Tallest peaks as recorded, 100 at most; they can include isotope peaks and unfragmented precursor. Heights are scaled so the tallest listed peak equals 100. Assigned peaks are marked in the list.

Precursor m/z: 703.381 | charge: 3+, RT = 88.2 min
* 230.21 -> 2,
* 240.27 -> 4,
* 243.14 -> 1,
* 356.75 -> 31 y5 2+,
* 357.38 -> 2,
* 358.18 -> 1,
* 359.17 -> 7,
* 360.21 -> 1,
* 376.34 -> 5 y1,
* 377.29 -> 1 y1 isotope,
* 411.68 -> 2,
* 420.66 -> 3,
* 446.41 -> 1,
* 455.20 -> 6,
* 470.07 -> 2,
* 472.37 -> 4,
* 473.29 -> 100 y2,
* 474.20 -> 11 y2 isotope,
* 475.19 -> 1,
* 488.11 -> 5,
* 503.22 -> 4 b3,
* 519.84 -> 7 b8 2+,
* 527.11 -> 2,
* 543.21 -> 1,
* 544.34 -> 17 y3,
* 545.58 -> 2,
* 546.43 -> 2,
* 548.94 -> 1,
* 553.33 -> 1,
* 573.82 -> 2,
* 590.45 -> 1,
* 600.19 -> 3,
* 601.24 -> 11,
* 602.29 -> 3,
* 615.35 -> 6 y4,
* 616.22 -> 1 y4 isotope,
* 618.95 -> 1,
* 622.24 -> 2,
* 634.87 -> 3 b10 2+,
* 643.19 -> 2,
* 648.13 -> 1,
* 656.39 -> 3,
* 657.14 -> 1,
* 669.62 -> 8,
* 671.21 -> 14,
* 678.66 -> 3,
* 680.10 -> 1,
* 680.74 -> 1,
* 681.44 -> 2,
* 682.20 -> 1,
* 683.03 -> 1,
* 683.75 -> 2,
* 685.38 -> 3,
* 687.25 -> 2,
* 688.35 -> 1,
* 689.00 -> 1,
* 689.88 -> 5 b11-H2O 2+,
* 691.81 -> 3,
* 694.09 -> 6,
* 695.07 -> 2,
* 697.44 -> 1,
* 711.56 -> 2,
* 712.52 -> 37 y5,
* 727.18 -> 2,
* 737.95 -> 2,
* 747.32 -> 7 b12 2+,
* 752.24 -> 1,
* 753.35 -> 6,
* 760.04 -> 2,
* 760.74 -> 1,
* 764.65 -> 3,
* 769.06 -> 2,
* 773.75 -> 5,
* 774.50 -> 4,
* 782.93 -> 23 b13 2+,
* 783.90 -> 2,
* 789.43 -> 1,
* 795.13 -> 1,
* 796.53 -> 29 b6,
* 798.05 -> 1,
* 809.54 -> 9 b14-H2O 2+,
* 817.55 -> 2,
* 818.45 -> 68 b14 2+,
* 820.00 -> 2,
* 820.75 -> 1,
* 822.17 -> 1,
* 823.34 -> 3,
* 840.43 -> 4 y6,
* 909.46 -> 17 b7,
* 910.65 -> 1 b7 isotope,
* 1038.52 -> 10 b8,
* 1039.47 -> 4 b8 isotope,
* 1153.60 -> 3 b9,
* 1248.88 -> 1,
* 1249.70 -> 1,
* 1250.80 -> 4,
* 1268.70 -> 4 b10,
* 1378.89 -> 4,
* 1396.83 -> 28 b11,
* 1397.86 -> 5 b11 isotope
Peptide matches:
  [TMT6plex]-ESGPPVLEDDQPAAPK[TMT6plex] (confidence 0.99)
Elemental formula: C87[13C]8H152N20[15N]2O31 | Theoretical neutral mass: 2107.1203 Da | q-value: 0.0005 | Protein match: Sister chromatid cohesion protein PDS5 B-B (PAPYR_274, A0ABQ8UVB2) | Protein positions: 1616-1631 | Species: Paratrimastix pyriformis | Observed mass: 2107.121 Da | Residues the ladder does not order: E1-G3, P4-V6

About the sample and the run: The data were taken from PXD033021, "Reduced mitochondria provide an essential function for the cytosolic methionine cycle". organism=Paratrimastix pyriformis. Sample conditions: material: cells; tmt channels: differential centrifugation subcellular fractions (LOPIT). The enzyme used for digestion was trypsin. MS instrument: Orbitrap Fusion | fragmentation: CID. Expect fragment mass errors of up to 0.5 m/z.